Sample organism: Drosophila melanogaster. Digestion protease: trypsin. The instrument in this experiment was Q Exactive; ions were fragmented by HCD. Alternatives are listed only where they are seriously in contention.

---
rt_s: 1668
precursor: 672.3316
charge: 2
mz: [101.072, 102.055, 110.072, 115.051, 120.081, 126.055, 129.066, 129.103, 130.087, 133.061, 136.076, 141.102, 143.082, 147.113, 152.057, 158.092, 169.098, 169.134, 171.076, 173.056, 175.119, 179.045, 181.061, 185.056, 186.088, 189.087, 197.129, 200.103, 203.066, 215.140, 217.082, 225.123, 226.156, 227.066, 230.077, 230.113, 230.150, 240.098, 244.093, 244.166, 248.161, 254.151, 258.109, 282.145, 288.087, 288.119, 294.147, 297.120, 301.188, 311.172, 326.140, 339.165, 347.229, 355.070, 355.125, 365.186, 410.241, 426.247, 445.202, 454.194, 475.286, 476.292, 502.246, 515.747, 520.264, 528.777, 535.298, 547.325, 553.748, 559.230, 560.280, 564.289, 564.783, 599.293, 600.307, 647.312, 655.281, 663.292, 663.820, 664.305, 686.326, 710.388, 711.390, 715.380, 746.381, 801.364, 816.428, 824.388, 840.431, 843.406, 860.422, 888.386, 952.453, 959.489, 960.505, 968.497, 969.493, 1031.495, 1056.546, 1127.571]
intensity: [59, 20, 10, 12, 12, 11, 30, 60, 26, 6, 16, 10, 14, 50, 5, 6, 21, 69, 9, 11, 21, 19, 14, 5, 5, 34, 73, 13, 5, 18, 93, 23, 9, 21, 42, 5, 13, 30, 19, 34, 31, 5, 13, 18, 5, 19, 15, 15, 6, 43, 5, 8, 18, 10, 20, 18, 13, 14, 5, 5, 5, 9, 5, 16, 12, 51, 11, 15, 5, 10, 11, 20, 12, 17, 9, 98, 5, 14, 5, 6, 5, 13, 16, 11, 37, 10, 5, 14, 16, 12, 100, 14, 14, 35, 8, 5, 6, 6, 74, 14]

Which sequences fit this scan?
SEAPVNVSQQER, 99%

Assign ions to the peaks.
101.07: immonium Q; 102.06: immonium E; 158.09: y1-NH3; 175.12: y1; 189.09: a2; 217.08: b2; 288.12: b3; 311.17: int(PVN); 410.24: int(PVNV); 520.26: y9-NH3^2; 528.78: y9^2; 560.28: y4; 564.29: y10^2; 647.31: y5; 663.82: precursor-NH3^2; 746.38: y6; 860.42: y7; 959.49: y8; 1056.55: y9

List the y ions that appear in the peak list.
y1, y4, y5, y6, y7, y8, y9 and y10.

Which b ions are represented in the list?
b2 and b3.